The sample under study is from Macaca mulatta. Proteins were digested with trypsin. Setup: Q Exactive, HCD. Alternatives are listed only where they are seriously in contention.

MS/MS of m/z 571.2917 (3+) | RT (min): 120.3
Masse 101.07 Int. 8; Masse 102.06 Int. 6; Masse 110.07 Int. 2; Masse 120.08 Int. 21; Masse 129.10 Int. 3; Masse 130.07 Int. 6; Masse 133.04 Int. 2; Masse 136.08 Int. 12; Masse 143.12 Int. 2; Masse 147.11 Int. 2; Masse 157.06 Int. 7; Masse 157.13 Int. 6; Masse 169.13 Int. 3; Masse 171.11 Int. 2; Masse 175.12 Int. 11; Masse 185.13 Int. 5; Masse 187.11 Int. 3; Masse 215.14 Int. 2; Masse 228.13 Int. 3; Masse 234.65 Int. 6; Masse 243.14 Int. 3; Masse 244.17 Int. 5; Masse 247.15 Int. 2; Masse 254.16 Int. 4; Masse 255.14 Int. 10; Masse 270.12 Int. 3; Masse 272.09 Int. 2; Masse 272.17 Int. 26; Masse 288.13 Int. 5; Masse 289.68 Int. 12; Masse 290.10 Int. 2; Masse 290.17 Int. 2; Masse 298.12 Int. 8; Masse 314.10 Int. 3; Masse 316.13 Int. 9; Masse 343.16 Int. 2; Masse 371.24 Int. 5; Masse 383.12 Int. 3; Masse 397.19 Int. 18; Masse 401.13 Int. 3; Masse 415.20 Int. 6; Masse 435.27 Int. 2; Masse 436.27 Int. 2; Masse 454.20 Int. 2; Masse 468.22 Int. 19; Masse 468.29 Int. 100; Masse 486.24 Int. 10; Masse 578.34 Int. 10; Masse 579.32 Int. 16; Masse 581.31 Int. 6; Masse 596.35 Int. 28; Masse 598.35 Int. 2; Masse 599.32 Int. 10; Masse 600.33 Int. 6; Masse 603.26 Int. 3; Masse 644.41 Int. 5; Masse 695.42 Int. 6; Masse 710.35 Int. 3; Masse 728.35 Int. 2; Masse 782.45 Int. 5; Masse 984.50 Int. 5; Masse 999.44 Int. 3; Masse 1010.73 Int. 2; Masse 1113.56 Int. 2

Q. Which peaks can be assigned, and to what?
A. 175.12 y1 +R, 272.17 y2 +P, 371.24 y3 +V, 468.29 y4 +P, 234.65 y4++, 596.35 y5 +Q, 695.42 y6 +V, 782.45 y7 +S, 984.50 y9 +SD, 1113.56 y10 +E, 316.13 b2 +EW, 415.20 b3 +V, 486.24 b4 +A, 599.32 b5 +I, 728.35 b6 +E, 254.16 y2-H2O, 255.14 y2-NH3, 579.32 y5-NH3, 298.12 b2-H2O, 397.19 b3-H2O, 468.22 b4-H2O, 581.31 b5-H2O, 710.35 b6-H2O, 999.44 b9-H2O, 102.06 a1, 288.13 a2, 143.12 int(VA-CO), 157.13 int(AI-CO), 171.11 int(VA), 185.13 int(AI), 187.11 int(SV), 215.14 int(IE-CO), 228.13 int(VQ), 243.14 int(IE), 272.09 int(SDS-H2O), 290.10 int(SDS), 101.07 imm. Q

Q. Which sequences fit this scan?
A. EWVAIESDSVQPVPR
Assignment confidence: high, 99%

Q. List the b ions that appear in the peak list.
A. b2, b3, b4, b5 and b6.

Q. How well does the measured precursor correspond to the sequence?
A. The deviation from the calculated m/z of 571.2932 is -2.6 ppm.

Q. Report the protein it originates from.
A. Carnosine dipeptidase 1 (CNDP1, A0A1D5RC16), residues 60 to 74 (other genes whose proteins hold it: 1).

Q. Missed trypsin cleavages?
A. No site was missed.